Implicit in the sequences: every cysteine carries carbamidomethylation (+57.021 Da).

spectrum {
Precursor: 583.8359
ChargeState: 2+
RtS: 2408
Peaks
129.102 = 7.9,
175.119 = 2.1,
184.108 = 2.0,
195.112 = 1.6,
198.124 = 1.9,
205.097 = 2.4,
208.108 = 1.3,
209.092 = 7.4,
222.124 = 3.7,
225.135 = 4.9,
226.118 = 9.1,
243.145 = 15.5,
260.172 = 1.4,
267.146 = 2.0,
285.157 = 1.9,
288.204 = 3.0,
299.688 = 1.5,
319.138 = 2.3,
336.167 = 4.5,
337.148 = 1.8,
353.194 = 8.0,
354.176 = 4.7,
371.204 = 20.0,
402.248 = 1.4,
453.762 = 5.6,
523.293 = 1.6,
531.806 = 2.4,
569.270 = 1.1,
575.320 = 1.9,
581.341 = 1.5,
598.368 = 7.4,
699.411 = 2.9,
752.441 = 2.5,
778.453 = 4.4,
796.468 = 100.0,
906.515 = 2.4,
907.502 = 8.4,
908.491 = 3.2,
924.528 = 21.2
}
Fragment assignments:
796.468,y7
924.528,y8
371.204,b3
243.145,b2
226.118,b2-NH3
907.502,y8-NH3
353.194,b3-H2O
598.368,y5
453.762,y8-H2O++
225.135,b2-H2O
354.176,b3-NH3
778.453,y7-H2O
288.204,y2
699.411,y6
906.515,y8-H2O
175.119,y1
575.320,precursor-NH3++
285.157,b5++
581.341,y5-NH3
299.688,y5++
402.248,y3
Rank 1: NKQPTPVNIR - high
PTMs: none | Chemical formula: C50H87N17O15 | Precursor error: +0.4 ppm | Intensity explained: 82% | Precursor neutral mass: 1165.657 Da

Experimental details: Sample species: Homo sapiens. Experimental condition: strain: HEK293T; material: cells; genotype: 3x-FLAG empty vector; treatment: anti-FLAG pull-down; extract: anti-FLAG immunoprecipitation. Protein digestion was performed with trypsin. Which instrument and fragmentation? Orbitrap Fusion and HCD.